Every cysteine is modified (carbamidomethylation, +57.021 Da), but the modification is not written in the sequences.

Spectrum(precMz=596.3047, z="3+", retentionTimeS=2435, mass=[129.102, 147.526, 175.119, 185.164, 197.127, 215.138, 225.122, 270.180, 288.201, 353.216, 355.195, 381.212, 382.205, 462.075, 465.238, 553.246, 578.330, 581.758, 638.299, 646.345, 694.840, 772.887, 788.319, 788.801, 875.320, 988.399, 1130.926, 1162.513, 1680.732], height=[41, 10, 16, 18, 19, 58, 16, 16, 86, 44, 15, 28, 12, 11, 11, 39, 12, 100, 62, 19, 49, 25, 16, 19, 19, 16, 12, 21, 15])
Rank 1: ELGVLLGPCSDKDDIR
Confidence: secure
Formula: C75H127N21O27S
Precursor mass error: -0.5 ppm
Share of listed intensity explained: 65%
Bonds covered: 8 of 15
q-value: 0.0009
Protein: ATP-citrate synthase (acly-2, P90731)
Protein's organism: Caenorhabditis elegans
Annotation: 581.758: y10++, 288.201: y2, 638.299: y11++, 215.138: a2, 694.840: y12++, 553.246: y9++, 381.212: b4-H2O, 772.887: y14++, 1162.513: y10, 646.345: y5, 175.119: y1, 225.122: b2-H2O, 270.180: internal LGV

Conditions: This one is from Caenorhabditis elegans. Sample conditions: material: embryos; treatment: heat stress (26 °C); extract: GFP-Trap immunoprecipitation. Enzymatic digestion was performed using trypsin. How were the spectra acquired? On Orbitrap Exploris 480, using HCD.